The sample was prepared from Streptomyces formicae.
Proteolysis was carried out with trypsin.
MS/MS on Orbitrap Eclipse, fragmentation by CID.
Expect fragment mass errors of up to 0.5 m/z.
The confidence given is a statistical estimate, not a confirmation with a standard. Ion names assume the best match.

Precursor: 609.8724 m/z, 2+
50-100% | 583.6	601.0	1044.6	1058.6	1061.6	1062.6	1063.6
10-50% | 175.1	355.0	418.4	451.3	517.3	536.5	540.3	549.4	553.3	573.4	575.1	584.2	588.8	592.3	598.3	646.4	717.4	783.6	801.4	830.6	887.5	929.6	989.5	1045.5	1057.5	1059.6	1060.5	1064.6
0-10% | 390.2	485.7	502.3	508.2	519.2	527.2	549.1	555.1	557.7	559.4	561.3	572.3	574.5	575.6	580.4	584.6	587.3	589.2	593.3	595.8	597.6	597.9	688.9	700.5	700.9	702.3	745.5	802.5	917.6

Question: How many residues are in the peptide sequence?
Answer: Length: 8 residues.

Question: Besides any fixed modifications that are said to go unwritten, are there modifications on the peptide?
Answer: Yes: a TMTpro tag on the N-terminus.

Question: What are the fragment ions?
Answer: 175.1 -> y(1) | 390.2 -> a(1) | 418.4 -> b(1) | 502.3 -> y(4) | 517.3 -> b(2) | 573.4 -> y(5) | 574.5 -> y(5)+i | 601.0 -> precursor-H2O^2 | 646.4 -> b(3) | 702.3 -> y(6) | 717.4 -> b(4) | 801.4 -> y(7) | 802.5 -> y(7)+i | 830.6 -> b(5) | 929.6 -> b(6) | 1044.6 -> b(7) | 1045.5 -> b(7)+i

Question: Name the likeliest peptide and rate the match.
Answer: (tmtpro)-IVEAIVDR
Posterior probability: 99%